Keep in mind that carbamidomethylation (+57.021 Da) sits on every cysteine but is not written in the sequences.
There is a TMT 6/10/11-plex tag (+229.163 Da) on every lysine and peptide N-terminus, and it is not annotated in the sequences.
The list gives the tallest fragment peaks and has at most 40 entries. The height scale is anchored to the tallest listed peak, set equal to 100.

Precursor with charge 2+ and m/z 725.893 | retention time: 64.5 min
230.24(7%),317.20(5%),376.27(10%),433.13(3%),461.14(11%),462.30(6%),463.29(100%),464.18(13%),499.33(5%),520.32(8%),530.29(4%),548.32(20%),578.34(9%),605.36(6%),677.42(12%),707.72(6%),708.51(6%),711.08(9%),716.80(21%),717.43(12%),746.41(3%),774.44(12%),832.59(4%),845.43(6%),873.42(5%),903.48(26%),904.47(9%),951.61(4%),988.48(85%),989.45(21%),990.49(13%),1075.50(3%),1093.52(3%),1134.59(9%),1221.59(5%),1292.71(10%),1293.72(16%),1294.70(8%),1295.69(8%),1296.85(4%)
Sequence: SGSSPEVDSK (99%)
Monoisotopic mass: 1449.7717 Da
Share of listed intensity explained: 77%
Bonds covered: 7 of 9
Observed mass: 1449.771 Da
Fragment annotation: 317.20 is b_1; 376.27 is y_1; 433.13 is a_3; 461.14 is b_3; 463.29 is y_2; 464.18 is y_2 13C; 520.32 is a_4; 530.29 is b_4-H2O; 548.32 is b_4; 578.34 is y_3; 677.42 is y_4; 716.80 is p-H2O++; 746.41 is a_6; 774.44 is b_6; 845.43 is a_7; 873.42 is b_7; 903.48 is y_6; 904.47 is y_6 13C; 988.48 is b_8; 989.45 is b_8 13C; 990.49 is y_7; 1075.50 is b_9; 1134.59 is y_9

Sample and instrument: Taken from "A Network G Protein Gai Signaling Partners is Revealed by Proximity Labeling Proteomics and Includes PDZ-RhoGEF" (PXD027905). Material from Homo sapiens was analysed. The protease used was trypsin. Instrument: Orbitrap Fusion (fragmentation by CID). The fragment scans are low resolution (about ±0.5 m/z).